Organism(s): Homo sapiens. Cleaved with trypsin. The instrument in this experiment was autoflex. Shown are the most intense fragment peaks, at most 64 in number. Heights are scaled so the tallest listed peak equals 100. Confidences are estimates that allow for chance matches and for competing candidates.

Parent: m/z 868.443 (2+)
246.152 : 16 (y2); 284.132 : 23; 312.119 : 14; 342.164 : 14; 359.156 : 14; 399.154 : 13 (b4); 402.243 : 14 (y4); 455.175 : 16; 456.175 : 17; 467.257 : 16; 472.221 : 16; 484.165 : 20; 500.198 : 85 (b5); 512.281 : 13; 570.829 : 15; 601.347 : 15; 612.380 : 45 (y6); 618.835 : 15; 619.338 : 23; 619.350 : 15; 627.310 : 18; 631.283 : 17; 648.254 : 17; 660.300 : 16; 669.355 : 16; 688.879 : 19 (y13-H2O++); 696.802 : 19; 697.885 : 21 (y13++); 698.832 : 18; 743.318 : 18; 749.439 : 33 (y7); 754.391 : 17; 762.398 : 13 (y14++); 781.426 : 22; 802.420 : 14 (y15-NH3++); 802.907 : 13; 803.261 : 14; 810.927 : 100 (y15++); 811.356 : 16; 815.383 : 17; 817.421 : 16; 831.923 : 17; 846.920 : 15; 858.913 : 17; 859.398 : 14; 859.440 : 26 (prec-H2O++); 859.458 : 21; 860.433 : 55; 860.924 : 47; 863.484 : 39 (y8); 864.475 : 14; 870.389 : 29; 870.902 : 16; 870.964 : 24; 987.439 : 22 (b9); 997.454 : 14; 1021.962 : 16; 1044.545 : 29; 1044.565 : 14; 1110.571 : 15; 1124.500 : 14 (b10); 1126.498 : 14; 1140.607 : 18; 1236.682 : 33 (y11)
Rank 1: DPEGTPYINHPIGVAR
Confidence: near certain
Runners-up: none
Modified residues: none | Molecular formula: C77H118N22O24 | Calculated monoisotopic mass: 1734.8689 Da | Bonds covered: 10 of 15 | Measured neutral mass: 1734.871 Da